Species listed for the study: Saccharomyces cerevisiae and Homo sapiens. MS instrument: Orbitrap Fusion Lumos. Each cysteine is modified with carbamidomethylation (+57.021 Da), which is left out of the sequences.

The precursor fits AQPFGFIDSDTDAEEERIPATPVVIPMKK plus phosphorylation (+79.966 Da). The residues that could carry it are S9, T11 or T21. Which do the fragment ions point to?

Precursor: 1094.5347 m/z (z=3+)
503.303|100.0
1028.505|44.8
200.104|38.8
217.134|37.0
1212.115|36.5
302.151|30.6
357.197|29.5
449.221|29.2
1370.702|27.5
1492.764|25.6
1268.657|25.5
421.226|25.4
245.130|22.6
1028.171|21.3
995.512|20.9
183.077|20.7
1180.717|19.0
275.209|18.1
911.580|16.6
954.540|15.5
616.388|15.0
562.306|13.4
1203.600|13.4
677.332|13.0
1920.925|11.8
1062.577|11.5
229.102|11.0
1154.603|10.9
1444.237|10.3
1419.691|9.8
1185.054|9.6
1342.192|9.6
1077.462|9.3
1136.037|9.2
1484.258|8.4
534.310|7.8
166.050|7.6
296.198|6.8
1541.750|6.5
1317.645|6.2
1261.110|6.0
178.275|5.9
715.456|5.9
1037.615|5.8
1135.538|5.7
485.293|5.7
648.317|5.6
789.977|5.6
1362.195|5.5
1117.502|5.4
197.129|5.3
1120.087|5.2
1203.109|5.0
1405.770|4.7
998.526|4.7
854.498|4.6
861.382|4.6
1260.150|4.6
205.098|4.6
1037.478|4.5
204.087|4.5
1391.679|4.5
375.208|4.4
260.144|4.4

Looking at y19 2+ at 1062.577 and y20 2+ at 1120.087, the match is with S9, not with T11. Evidence: y17 2+ at 954.540, y19 2+ at 1062.577 and y11 at 1180.717. Fits S9. Does not fit T21. The modification is on S9: AQPFGFIDS(ph)DTDAEEERIPATPVVIPMKK.

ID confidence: very strong, 98%
Fragment matches: y4 503.303; y27 3+ iso1 1028.505; b2 200.104; PF-CO internal 217.134; y22-H3PO4 2+ 1212.115; PFG internal 302.151; PMK internal 357.197; PFGF internal 449.221; y25-H3PO4 2+ 1370.702; y27-H3PO4 2+ 1492.764; y23-H3PO4 2+ 1268.657; PF internal 245.130; y27 3+ 1028.171; b2-NH3 183.077; y11 1180.717; y2 275.209; y8 911.580; y17 2+ 954.540; y5 616.388; PFGFI internal 562.306; y21 2+ 1203.600; PFGFID internal 677.332; y19 2+ 1062.577; PM internal 229.102; y21-H3PO4 2+ 1154.603; y26-H3PO4 2+ 1444.237; y25 2+ 1419.691; y24-H3PO4 2+ 1342.192; PVV internal 296.198; y27 2+ 1541.750; y23 2+ 1317.645; y22 2+ 1261.110; y6 715.456; y4-H2O 485.293; b6 648.317; y14 2+ 789.977; PV internal 197.129; y20 2+ 1120.087; y15 2+ 854.498; FG internal 205.098; MK internal 260.144